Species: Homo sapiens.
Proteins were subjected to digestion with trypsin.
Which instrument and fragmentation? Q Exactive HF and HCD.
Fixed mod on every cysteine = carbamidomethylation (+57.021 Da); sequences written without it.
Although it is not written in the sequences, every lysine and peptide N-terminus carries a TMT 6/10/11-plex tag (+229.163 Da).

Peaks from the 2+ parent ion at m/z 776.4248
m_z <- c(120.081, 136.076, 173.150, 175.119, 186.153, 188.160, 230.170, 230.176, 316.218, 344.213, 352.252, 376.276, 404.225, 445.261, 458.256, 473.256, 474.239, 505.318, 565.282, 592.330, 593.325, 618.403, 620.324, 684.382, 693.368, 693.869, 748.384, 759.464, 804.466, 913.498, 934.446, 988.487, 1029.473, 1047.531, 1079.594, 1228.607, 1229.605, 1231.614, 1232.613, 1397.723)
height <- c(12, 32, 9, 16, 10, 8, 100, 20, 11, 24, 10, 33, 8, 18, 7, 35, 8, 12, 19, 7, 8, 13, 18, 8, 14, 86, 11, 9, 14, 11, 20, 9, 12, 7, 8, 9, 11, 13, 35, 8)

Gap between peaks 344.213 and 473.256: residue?
Here the gap is 129.043, a match for glutamate (E) with its residue mass of 129.043.

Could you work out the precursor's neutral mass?
First m/z − 1.00728, then × 2: 1550.835 Da.

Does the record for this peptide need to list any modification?
No, nothing to report.

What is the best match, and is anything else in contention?
  NEFQGELEK (very strong)

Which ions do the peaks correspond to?
376.276 = y1+, 505.318 = y2+, 618.403 = y3+, 804.466 = y5+, 1079.594 = y7+, 344.213 = b1+, 473.256 = b2+, 620.324 = b3+, 748.384 = b4+, 934.446 = b6+, 1047.531 = b7+, 458.256 = y6-NH3++, 316.218 = a1+, 445.261 = a2+, 592.330 = a3+, 120.081 = immonium F, 230.170 = cleaved tag